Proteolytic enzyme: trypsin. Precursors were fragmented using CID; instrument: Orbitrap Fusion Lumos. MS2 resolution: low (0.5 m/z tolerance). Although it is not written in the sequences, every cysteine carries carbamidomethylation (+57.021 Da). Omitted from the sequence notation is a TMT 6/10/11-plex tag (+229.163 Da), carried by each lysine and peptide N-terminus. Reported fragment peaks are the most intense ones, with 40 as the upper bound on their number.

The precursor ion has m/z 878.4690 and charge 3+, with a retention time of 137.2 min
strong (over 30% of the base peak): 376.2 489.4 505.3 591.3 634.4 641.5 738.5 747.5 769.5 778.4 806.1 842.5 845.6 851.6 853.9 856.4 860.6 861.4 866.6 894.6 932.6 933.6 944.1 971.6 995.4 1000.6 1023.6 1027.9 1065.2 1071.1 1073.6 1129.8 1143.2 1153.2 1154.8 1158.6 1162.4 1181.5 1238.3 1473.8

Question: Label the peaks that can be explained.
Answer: {"376.2": "y(1) +K", "505.3": "y(2) +E", "634.4": "y(3) +E", "747.5": "y(4) +I", "894.6": "y(5) +F", "1023.6": "y(6) +E", "738.5": "y(10)++", "851.6": "y(12)++ +PE", "1153.2": "y(17)++", "641.5": "b(4)", "769.5": "b(5) +Q", "932.6": "b(6) +Y", "1158.6": "b(8) +PE", "1473.8": "b(11) +LSD", "806.1": "b(12)++ +H", "944.1": "b(14)++ +EF", "1000.6": "b(15)++ +I", "1065.2": "b(16)++ +E", "1129.8": "b(17)++ +E", "933.6": "b(6) iso1"}

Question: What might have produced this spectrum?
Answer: VNVVQYPELSDHEFIEEK
P(correct): 0.99

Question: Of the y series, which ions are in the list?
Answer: y1, y2, y3, y4, y5, y6, y10, y12 and y17.